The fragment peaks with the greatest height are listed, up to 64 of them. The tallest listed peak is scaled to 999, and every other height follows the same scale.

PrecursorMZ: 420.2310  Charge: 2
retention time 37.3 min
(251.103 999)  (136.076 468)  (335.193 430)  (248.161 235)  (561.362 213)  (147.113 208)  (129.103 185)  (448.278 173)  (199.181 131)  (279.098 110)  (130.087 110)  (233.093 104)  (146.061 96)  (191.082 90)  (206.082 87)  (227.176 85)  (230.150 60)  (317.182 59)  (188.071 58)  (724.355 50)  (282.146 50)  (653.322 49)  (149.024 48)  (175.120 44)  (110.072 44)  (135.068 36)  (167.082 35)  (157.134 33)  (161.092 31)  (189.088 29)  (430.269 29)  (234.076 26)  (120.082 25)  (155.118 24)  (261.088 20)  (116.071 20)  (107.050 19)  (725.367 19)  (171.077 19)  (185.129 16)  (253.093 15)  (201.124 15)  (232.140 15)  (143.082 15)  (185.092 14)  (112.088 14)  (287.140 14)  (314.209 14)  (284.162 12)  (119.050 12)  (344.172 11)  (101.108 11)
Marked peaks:
  147.113 y1 +K
  248.161 y2 +T
  335.193 y3 +S
  448.278 y4 +I
  561.362 y5 +L
  279.098 b2 +DY
  129.103 y1-H2O
  130.087 y1-NH3
  230.150 y2-H2O
  317.182 y3-H2O
  430.269 y4-H2O
  261.088 b2-H2O
  251.103 a2
  161.092 ST-CO internal
  171.077 ST-H2O internal
  189.088 ST internal
  199.181 LI-CO internal
  201.124 IS internal
  227.176 LI internal
  314.209 LIS internal
  101.108 imm. K
  136.076 imm. Y
Likeliest peptide: DYLISTK (prob. 0.99)
PTMs: none; Elemental formula: C38H62N8O13; Monoisotopic mass: 838.4436 Da; Mass error: +4.5 ppm; Matched intensity: 77%; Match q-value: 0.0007; Residues the ladder does not order: D1-Y2

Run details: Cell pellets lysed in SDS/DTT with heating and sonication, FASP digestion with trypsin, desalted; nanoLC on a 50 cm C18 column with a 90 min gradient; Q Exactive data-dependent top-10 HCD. The sample: material: cell pellet. Cleaved with trypsin. The instrument used was Q Exactive.